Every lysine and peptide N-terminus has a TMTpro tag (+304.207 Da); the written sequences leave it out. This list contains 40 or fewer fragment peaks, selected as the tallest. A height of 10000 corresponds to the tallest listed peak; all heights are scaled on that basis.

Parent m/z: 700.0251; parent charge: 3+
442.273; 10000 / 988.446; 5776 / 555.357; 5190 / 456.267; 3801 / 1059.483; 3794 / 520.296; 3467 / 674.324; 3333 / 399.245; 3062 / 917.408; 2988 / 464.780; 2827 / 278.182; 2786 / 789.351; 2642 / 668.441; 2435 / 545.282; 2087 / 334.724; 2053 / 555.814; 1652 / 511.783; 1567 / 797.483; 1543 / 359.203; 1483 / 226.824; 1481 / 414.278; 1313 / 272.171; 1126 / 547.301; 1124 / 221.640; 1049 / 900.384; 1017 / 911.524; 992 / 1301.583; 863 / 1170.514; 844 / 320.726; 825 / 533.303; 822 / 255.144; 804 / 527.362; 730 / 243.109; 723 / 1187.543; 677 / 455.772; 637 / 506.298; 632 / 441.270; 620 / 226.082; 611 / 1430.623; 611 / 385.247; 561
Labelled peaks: 272.171 (y2 +PR); 359.203 (y3 +S); 545.282 (y4 +W); 674.324 (y5 +E); 789.351 (y6 +D); 917.408 (y7 +Q); 988.446 (y8 +A); 1059.483 (y9 +A); 1187.543 (y10 +Q); 1301.583 (y11 +N); 1430.623 (y12 +E); 442.273 (b1 +H); 221.640 (b1++); 555.357 (b2 +I); 278.182 (b2++); 668.441 (b3 +L); 334.724 (b3++); 797.483 (b4 +E); 399.245 (b4++); 911.524 (b5 +N); 456.267 (b5++); 520.296 (b6++ +Q); 555.814 (b7++ +A); 255.144 (y2-NH3); 900.384 (y7-NH3); 1170.514 (y10-NH3); 511.783 (b6-NH3++); 547.301 (b7-NH3++); 414.278 (a1); 527.362 (a2); 243.109 (internal-NQ)
Sequence: HILENQAAQDEWSPR - 0.99
PTMs: only the fixed ones | Calculated monoisotopic mass: 2097.0564 Da | Cleavages seen: 13 of 14 | Source protein: NOL1/NOP2/Sun domain family member 4 (Bd1019, Q6MP46) | Protein positions: 189-203 | Neutral mass: 2097.053 Da | Stretches of unproven order: P14-R15

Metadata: The sample was taken from Bdellovibrio bacteriovorus HD100. Sample conditions: strain: HD100 and K-12 MG1655; material: cell pellet; genotype: wild type; medium: Ca/HEPES buffer. Digest: trypsin. Spectra from Orbitrap Fusion Lumos.